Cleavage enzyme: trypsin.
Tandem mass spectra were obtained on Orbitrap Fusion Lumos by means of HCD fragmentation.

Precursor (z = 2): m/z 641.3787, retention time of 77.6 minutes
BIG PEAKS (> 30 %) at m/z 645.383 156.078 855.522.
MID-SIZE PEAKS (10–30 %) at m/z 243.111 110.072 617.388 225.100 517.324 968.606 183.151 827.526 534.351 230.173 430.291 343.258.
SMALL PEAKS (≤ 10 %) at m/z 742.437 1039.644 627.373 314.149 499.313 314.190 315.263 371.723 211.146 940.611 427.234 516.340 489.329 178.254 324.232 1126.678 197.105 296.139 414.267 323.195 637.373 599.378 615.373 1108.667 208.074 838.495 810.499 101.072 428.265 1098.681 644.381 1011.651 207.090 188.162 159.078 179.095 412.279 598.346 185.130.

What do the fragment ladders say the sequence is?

The precursor appears at m/z 641.3787 with charge 2+; its neutral mass is 1280.743 Da.

y series, C-terminal residue first, counted from water plus a proton (19.018):
y1 156.078: +137.060 = H
y2 243.111: +87.033 = S
y3 314.149: +71.038 = A
y4 427.234: +113.085 = L/I
y6 637.373: +210.139 = possibly L/I + P
Mass difference, last y ion to MH+: 644.38 = residues left unassigned

Stepping through the b ions from the N-terminus, beginning from a proton (1.007):
b1 343.258: +342.251 = L/I with the terminal +229.16
b2 430.291: +87.033 = S
b3 517.324: +87.033 = S
b4 645.383: +128.059 = Q
b5 742.437: +97.054 = P
b6 855.522: +113.085 = L/I
b7 968.606: +113.084 = L/I
b8 1039.644: +71.038 = A
b9 1126.678: +87.034 = S
From the final b ion to the whole peptide (MH+ minus water): 137.06 = H

Spectrum assigned to (tmt)-LSSQPILASH (calc. 1280.729 Da). The steps do not tell L from I, so the letters chosen there are not shown by the ladders.

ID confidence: 99%
Annotation:
imm(Q)	101.072
imm(H)	110.072
y1	156.078
internal AS	159.078
internal PI-CO	183.151
internal LA	185.130
internal PI	211.146
y2-H2O	225.100
intact tag	230.173
y2	243.111
y3-H2O	296.139
y3	314.149
a1	315.263
internal PIL	324.232
b1	343.258
b2-H2O	412.279
y4	427.234
b2	430.291
a3	489.329
b3-H2O	499.313
b3	517.324
a4	617.388
b4-H2O	627.373
y6	637.373
b4	645.383
b5	742.437
a6	827.526
b6-NH3	838.495
b6	855.522
a7	940.611
b7	968.606
a8	1011.651
b8	1039.644
a9	1098.681
b9-H2O	1108.667
b9	1126.678